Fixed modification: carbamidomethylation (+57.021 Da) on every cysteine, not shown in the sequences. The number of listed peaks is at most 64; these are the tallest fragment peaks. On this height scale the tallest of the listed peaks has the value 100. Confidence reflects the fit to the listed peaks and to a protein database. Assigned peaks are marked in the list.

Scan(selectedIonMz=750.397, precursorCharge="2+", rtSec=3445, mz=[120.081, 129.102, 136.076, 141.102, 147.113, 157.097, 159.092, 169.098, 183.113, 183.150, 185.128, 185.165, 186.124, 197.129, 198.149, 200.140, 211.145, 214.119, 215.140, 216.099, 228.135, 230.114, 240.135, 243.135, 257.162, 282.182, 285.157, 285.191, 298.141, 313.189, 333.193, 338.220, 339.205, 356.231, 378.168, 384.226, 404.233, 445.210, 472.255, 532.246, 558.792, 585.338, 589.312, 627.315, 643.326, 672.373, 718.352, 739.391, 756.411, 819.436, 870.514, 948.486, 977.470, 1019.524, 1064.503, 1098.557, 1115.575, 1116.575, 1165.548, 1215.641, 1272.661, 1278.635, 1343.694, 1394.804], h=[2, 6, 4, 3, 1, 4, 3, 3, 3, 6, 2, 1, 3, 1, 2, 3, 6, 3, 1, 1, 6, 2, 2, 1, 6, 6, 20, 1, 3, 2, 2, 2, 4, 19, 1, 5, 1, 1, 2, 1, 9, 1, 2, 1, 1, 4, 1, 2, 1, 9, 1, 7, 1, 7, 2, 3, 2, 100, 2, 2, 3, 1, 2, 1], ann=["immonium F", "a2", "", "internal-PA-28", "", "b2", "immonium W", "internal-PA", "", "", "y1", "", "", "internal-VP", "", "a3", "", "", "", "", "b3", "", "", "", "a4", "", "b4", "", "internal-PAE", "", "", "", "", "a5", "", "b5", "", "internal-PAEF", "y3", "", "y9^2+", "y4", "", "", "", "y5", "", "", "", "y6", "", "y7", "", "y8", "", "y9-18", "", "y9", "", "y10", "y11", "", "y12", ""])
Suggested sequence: GVAGVPAEFSIWTR[+10.0083] (prob. 99%)
Modifications: a heavy SILAC label on R14 | Cleavages seen: 11 of 13 | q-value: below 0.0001 | Source protein: Filamin-C (FLNC, Q14315) | Organism: Homo sapiens | Neutral mass: 1498.779 Da | Residues the ladder does not order: G1-V2, W12-T13

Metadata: The sample comes from Homo sapiens. Experimental condition: strain: PC-3; material: cells; extract: streptavidin pull-down of APEX-biotinylated proteins; silac mix: light empty-vector APEX control and heavy APEX-G3BP1. The peptides come from proteins digested with trypsin. Instrument = Orbitrap Fusion Lumos; fragmentation = HCD.